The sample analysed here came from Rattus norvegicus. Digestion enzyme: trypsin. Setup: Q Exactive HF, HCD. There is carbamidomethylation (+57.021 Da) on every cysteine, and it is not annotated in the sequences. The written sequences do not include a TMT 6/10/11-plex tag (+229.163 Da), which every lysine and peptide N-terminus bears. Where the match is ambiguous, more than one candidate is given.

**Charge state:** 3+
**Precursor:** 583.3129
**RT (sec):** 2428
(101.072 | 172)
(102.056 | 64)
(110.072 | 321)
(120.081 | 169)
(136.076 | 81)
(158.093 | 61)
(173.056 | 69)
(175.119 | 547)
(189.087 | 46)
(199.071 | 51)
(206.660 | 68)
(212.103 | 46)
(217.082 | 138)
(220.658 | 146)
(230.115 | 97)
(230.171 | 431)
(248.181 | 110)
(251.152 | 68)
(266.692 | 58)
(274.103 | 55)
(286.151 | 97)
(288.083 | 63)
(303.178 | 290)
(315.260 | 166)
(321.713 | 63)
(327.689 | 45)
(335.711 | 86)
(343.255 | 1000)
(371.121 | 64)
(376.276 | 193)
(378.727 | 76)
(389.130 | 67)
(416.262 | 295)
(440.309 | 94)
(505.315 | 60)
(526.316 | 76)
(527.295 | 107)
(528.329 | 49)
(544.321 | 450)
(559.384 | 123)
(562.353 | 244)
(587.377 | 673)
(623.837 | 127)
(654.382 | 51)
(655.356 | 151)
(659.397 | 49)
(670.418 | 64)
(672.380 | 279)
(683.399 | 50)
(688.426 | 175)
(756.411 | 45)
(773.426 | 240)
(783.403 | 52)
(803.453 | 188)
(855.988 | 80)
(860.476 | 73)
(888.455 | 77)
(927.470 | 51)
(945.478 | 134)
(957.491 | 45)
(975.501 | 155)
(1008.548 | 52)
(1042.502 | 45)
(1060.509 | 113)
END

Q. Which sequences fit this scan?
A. LPFTDGDTQQLQR
ID confidence: 0.99
Not ruled out: n/a

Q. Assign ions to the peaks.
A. 101.07 Imm-Q, 120.08 Imm-F, 158.09 y1-NH3+, 173.06 DG internal, 175.12 y1+, 189.09 TD-CO internal, 199.07 TD-H2O internal, 212.10 TQ-H2O internal, 217.08 TD internal, 230.12 TQ internal, 230.17 whole tag, 274.10 TDG internal, 286.15 y2-NH3+, 288.08 DGD internal, 303.18 y2+, 315.26 a1+, 343.26 b1+, 389.13 TDGD internal, 416.26 y3+, 440.31 b2+, 527.30 y4-NH3+, 544.32 y4+, 559.38 a3+, 587.38 b3+, 655.36 y5-NH3+, 670.42 b4-H2O+, 672.38 y5+, 688.43 b4+, 773.43 y6+, 803.45 b5+, 860.48 b6+, 888.46 y7+, 927.47 y8-H2O+, 945.48 y8+, 957.49 b7-H2O+, 975.50 b7+, 1042.50 y9-H2O+, 1060.51 y9+